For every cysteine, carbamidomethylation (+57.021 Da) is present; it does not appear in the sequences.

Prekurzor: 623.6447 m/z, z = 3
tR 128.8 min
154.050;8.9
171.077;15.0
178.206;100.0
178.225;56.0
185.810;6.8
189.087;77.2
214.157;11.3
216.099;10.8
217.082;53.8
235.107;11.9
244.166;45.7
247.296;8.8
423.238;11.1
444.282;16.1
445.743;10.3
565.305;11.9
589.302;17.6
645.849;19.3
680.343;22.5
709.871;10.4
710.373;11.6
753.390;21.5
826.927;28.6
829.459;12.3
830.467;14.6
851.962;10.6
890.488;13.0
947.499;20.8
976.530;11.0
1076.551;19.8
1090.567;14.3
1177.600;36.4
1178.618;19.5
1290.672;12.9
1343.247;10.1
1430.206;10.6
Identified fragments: 189.087: a2, 217.082: b2, 244.166: y2, 1177.600: y10, 826.927: y14^2+, 753.390: y13^2+, 645.849: y11^2+, 589.302: y10^2+, 444.282: y4, 1090.567: y9, 1290.672: y11, 829.459: y7, 235.107: int(FS), 710.373: y12^2+ iso1, 976.530: y8, 216.099: int(SQ), 709.871: y12^2+
Leading candidate: SEFSQLSNFFTHSLPK
Chance of being right: 0.99
Close rivals: -
Mass error: +1.0 ppm
Share of listed intensity explained: 52%
Bonds covered: 10 of 15
Organism: Macaca mulatta
Measured neutral mass: 1867.912 Da
Residues the ladder does not order: S1-E2, F10-H12, S13-L14, P15-K16

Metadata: Organism(s): Macaca mulatta. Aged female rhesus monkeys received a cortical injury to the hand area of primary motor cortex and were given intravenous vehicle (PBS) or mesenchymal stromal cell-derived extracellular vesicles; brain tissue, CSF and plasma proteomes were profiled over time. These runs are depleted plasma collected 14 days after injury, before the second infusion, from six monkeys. The sample: material: depleted plasma; health: cortical injury of primary motor cortex; time: 14 days after injury (before second infusion). The proteins underwent trypsin digestion. Spectra from Orbitrap Fusion Lumos, fragmentation method HCD.